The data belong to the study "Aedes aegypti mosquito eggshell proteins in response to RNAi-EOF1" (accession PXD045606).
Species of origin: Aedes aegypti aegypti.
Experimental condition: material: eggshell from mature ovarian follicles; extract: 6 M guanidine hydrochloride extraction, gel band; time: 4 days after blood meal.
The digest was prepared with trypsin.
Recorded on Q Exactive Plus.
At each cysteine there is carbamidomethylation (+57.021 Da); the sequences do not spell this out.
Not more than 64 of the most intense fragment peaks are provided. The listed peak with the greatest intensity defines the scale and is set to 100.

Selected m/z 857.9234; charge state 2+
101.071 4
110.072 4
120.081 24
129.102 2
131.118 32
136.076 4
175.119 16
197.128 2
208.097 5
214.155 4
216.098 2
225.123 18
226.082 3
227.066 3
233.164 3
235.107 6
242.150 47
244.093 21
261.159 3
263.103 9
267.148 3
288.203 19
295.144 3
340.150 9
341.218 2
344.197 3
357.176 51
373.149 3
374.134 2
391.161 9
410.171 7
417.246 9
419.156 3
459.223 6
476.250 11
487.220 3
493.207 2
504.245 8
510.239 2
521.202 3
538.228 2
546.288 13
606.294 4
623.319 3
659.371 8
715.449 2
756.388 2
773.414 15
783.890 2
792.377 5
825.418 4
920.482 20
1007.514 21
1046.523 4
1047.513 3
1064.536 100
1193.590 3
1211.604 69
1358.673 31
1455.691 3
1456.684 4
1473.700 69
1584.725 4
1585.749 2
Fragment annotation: 175.119 y1 +R, 288.203 y2 +I, 417.246 y3 +E, 546.288 y4 +E, 659.371 y5 +I, 773.414 y6 +N, 920.482 y7 +F, 1007.514 y8 +S, 1064.536 y9 +G, 1211.604 y10 +F, 1358.673 y11 +F, 1473.700 y12 +D, 242.150 b2 +LQ, 357.176 b3 +D, 504.245 b4 +F, 756.388 y6-NH3, 1046.523 y9-H2O, 1047.513 y9-NH3, 1193.590 y10-H2O, 1455.691 y12-H2O, 1456.684 y12-NH3, 1584.725 y13-NH3, 792.377 y13-H2O 2+, 225.123 b2-NH3, 340.150 b3-NH3, 487.220 b4-NH3, 214.155 a2, 476.250 a4, 216.098 int QD-CO, 235.107 int SF, 244.093 int QD, 263.103 int DF, 267.148 int FF-CO, 295.144 int FF, 391.161 int QDF, 410.171 int DFF, 538.228 int QDFF, 101.071 imm. Q, 120.081 imm. F
Proposed sequence: LQDFFGSFNIEEIR - firm
Modified residues: none; Formula: C79H115N19O24; Error: -2.3 ppm; Explained intensity: 86%; Backbone bonds with an ion: 12 of 13; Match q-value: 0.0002